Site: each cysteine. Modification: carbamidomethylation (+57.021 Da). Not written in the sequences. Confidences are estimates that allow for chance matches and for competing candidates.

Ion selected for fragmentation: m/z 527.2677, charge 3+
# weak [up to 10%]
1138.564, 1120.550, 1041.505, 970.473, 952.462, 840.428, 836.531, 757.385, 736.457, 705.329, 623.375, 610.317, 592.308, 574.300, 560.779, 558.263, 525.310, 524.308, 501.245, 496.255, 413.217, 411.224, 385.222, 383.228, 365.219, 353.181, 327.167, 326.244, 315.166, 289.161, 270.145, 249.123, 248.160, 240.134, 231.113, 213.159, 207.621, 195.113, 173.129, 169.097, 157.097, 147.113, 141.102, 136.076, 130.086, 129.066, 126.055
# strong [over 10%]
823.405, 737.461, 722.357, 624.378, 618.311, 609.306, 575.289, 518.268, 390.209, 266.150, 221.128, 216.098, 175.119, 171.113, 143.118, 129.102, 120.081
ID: VASSPPAFTFGQTNR, probability 0.99
Calculated monoisotopic mass: 1578.7791 Da; Precursor mass error: +1.4 ppm; Source protein: Eukaryotic translation elongation factor 1 gamma (eef1g, A0A8C4GRE2); Residues: 37-51; Taxon: Dicentrarchus labrax; Precursor neutral mass: 1578.781 Da; Residues whose order the peaks leave open: V1-A2
Peak labels: 120.081 immonium F, 141.102 PA-CO internal, 143.118 a2, 169.097 PA internal, 171.113 b2, 175.119 y1, 195.113 PP internal, 221.128 FT-CO internal, 231.113 FT-H2O internal, 240.134 b3-H2O, 249.123 FT internal, 266.150 PPA internal, 289.161 y2, 327.167 b4-H2O, 353.181 SPPA internal, 390.209 y3, 413.217 PPAF internal, 501.245 y4-NH3, 518.268 y4, 558.263 y5-NH3, 560.779 y10-H2O 2+, 575.289 y5, 592.308 b7-H2O, 609.306 y11-H2O 2+, 610.317 b7, 618.311 y11 2+, 705.329 y6-NH3, 722.357 y6, 757.385 b8, 823.405 y7, 840.428 b9-H2O, 952.462 y8-H2O, 970.473 y8, 1041.505 y9, 1120.550 y10-H2O, 1138.564 y10
Likely co-fragmented peptide: TNVLVLYTK [z=2] - 147.113 y1, 216.098 b2, 248.160 y2, 315.166 b3, 411.224 y3, 524.308 y4, 623.375 y5, 736.457 y6

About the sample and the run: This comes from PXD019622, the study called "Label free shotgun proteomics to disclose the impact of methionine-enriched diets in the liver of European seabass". Material from Dicentrarchus labrax was analysed. Liver protein extracted in urea/thiourea/CHAPS, 2-D cleanup, SP3 preparation, Trypsin/LysC digestion; nanoLC on 50 cm C18 EASY-Spray column coupled to Q Exactive, positive DDA top-10 HCD; TOP3 precursor-intensity label-free quantification. The sample: material: liver; time: 85 days of feeding. Protein cleavage by trypsin. Spectra from Q Exactive.